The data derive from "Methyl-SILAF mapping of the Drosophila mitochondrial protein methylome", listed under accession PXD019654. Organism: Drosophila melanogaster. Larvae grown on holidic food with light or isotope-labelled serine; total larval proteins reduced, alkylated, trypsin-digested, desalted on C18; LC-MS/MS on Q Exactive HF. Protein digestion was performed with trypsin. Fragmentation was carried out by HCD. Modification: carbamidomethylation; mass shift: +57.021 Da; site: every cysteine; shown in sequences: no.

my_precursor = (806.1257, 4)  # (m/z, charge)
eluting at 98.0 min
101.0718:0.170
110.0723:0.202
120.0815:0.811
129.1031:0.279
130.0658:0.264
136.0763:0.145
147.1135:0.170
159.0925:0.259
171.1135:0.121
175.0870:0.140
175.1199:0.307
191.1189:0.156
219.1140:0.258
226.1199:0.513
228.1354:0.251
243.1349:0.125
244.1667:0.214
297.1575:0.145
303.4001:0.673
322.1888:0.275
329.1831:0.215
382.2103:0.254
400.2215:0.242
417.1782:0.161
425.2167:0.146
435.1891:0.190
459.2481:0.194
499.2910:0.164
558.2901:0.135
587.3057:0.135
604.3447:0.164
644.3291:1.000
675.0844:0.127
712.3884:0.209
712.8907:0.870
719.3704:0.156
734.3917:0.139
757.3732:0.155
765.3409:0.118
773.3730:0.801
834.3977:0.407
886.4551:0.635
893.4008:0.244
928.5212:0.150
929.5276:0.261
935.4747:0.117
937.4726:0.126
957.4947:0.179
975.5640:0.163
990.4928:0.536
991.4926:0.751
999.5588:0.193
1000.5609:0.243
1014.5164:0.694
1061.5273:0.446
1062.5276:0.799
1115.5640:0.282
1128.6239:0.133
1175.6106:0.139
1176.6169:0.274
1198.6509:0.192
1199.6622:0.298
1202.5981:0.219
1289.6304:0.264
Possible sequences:
- GAVTAVKDQGHCGSCWAFSSTGALEGQHFR: almost certain, 99%
Chemical formula: C137H205N43O44S2
Calculated monoisotopic mass: 3220.4567 Da
Error: +5.3 ppm
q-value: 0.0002
Precursor neutral mass: 3220.474 Da
Order not shown by the fragments: G1-V3, K7-A17
Annotation:
101.0718:0.170 <a2+>
110.0723:0.202 <immonium H>
120.0815:0.811 <immonium F>
129.1031:0.279 <?>
130.0658:0.264 <?>
136.0763:0.145 <?>
147.1135:0.170 <?>
159.0925:0.259 <immonium W>
171.1135:0.121 <int AV>
175.0870:0.140 <?>
175.1199:0.307 <y1+>
191.1189:0.156 <?>
219.1140:0.258 <?>
226.1199:0.513 <?>
228.1354:0.251 <b3+>
243.1349:0.125 <int LE>
244.1667:0.214 <?>
297.1575:0.145 <?>
303.4001:0.673 <?>
322.1888:0.275 <y2+>
329.1831:0.215 <b4+>
382.2103:0.254 <b5-H2O+>
400.2215:0.242 <b5+>
417.1782:0.161 <?>
425.2167:0.146 <?>
435.1891:0.190 <?>
459.2481:0.194 <y3+>
499.2910:0.164 <b6+>
558.2901:0.135 <y10++>
587.3057:0.135 <y4+>
604.3447:0.164 <?>
644.3291:1.000 <y5+>
675.0844:0.127 <?>
712.3884:0.209 <?>
712.8907:0.870 <?>
719.3704:0.156 <?>
734.3917:0.139 <?>
757.3732:0.155 <?>
765.3409:0.118 <?>
773.3730:0.801 <y6+>
834.3977:0.407 <?>
886.4551:0.635 <y7+>
893.4008:0.244 <b17++>
928.5212:0.150 <?>
929.5276:0.261 <?>
935.4747:0.117 <?>
937.4726:0.126 <?>
957.4947:0.179 <y8+>
975.5640:0.163 <?>
990.4928:0.536 <?>
991.4926:0.751 <?>
999.5588:0.193 <?>
1000.5609:0.243 <?>
1014.5164:0.694 <y9+>
1061.5273:0.446 <?>
1062.5276:0.799 <?>
1115.5640:0.282 <y10+>
1128.6239:0.133 <?>
1175.6106:0.139 <?>
1176.6169:0.274 <?>
1198.6509:0.192 <?>
1199.6622:0.298 <?>
1202.5981:0.219 <y11+>
1289.6304:0.264 <y12+>
Likely interfering peptide: FASEIAGVDDLGTTGR [z=2] - 219.1140: b2+, 435.1891: b4+, 604.3447: y6+, 719.3704: y7+, 834.3977: y8+, 990.4928: y10+, 1061.5273: y11+